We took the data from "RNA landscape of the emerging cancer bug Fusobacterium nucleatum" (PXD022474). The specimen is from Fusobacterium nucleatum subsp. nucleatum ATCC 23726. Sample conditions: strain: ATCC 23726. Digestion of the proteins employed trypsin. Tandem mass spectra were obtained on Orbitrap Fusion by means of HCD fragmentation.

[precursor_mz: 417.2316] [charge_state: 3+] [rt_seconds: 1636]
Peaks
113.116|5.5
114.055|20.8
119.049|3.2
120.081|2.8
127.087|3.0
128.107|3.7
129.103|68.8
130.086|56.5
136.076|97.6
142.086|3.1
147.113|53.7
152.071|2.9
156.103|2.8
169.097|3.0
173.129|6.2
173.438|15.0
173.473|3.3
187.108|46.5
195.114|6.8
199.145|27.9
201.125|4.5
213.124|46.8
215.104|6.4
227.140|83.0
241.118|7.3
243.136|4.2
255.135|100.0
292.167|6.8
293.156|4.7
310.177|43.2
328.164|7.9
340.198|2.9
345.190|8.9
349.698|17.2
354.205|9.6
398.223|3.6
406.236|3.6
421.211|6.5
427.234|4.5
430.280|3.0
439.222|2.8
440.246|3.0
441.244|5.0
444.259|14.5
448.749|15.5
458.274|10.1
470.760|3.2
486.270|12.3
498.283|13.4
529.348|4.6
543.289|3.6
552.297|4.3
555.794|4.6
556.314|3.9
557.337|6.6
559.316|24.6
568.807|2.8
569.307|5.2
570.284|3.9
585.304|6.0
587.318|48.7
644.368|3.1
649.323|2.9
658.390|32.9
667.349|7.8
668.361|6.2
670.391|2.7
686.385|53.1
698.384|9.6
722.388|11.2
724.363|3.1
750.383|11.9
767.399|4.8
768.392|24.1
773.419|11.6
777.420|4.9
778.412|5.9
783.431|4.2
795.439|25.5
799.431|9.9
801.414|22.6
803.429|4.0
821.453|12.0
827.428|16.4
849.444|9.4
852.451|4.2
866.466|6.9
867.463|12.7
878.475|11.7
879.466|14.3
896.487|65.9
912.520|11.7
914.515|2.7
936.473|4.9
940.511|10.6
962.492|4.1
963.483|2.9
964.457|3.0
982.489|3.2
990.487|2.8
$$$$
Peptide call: (+26)-IDVTSRLEYK (fairly confident)
PTMs: an acetaldehyde adduct on the N-terminus | Theoretical neutral mass: 1248.6714 Da | Error: +1.3 ppm | Share of listed intensity explained: 60% | Cleavages seen: 8 of 9 | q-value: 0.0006 | Source protein: Major outer membrane protein (HMPREF0397_1003, D5RCR8) | Protein positions: 147-156 | Neutral mass: 1248.673 Da | Order not fixed by the main ion series: S5-R6
What each peak is:
129.10: y1-H2O
130.09: y1-NH3
136.08: imm. Y
147.11: y1
173.13: internal VT-CO
187.11: internal DV-CO
201.13: internal VT
215.10: internal DV
227.14: a2
243.14: internal LE
255.14: b2
292.17: y2-H2O
310.18: y2
345.19: internal TSR
349.70: b6++
354.21: b3
398.22: y6++
406.24: b7++
421.21: y3-H2O
439.22: y3
444.26: internal VTSR
448.75: y7++
458.27: internal TSRL
470.76: b8++
486.27: internal SRLE
498.28: y8++
543.29: b9-H2O++
552.30: y4
555.79: y9++
670.39: a6
698.38: b6
777.42: y6-H2O
778.41: y6-NH3
795.44: y6
878.48: y7-H2O
879.47: y7-NH3
896.49: y7
912.52: a8
940.51: b8